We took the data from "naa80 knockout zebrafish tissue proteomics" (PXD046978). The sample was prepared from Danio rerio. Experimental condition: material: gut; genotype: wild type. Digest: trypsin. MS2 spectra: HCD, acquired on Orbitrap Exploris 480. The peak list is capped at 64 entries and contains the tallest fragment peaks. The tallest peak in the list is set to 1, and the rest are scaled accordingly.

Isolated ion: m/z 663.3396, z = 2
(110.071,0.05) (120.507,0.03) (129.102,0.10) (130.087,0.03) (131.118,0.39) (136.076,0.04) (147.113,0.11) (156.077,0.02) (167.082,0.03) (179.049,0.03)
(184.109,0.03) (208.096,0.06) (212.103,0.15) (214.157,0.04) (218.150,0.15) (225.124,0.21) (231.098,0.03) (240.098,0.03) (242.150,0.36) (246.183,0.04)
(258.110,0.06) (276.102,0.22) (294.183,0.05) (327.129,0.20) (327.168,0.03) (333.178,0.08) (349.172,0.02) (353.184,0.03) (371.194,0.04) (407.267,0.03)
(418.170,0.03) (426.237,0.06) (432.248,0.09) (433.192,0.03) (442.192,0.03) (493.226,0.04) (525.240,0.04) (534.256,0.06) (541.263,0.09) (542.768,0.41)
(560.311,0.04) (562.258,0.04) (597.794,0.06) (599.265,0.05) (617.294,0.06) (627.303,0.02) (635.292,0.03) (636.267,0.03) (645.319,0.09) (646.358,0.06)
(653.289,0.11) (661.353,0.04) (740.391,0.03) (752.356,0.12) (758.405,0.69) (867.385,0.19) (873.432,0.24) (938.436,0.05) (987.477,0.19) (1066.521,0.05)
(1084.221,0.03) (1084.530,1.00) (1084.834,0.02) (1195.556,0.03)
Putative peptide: IQPNDPTQVDAK
Match confidence: firm
Other possibilities: none found
Modifications: none
Fragment matches: 1084.530 y(10), 758.405 y(7), 542.768 y(10)(2+), 242.150 b(2), 873.432 y(8), 225.124 b(2)-NH3, 327.129 PND internal, 987.477 y(9), 212.103 PN internal, 218.150 y(2), 653.289 PNDPTQ internal, 147.113 y(1), 129.102 y(1)-H2O, 541.263 PTQVD internal, 432.248 y(4), 333.178 y(3), 534.256 y(10)-NH3(2+), 597.794 y(11)-H2O(2+), 426.237 PTQV internal, 1066.521 y(10)-H2O, 214.157 a(2), 661.353 y(6), 560.311 y(5), 371.194 y(7)-NH3(2+), 130.087 y(1)-NH3, 327.168 PTQ internal, 740.391 y(7)-H2O, 442.192 DPTQ internal, 184.109 PN-CO internal, 1195.556 y(11)-NH3